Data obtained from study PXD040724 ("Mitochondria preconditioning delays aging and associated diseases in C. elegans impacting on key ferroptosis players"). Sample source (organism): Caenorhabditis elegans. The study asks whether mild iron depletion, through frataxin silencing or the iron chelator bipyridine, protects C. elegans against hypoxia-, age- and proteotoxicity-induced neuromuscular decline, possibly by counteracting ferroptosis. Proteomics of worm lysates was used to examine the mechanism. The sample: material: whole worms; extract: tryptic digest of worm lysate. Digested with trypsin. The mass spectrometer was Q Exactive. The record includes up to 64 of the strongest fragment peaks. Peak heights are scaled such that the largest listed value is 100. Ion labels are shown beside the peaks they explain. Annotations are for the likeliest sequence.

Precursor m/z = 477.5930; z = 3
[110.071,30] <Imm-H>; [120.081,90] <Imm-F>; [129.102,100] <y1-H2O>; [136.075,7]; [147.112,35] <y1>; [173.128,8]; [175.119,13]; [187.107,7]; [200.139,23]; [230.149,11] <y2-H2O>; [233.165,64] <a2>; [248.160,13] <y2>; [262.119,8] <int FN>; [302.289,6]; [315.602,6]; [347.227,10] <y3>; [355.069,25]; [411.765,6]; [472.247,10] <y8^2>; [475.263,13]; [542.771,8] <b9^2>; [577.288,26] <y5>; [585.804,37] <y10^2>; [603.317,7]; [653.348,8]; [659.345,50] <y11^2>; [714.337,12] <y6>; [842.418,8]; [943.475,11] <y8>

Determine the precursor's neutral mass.
With 1.00728 as the proton mass, (m/z − 1.00728) × 3 = 1429.757 Da.

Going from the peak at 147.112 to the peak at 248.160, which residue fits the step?
Difference 101.048, in line with threonine (T) (residue mass 101.048).

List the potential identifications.
LFNLTKHDDVTK
Confidence in the match: 0.99

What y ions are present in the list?
y1, y2, y3, y5, y6, y8, y10 and y11.

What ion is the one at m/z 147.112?
The identity of the m/z 147.112 peak is y1: the last residue (K), charge 1+.

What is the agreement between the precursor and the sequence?
Theoretical m/z = 477.5928, thus error = +0.4 ppm.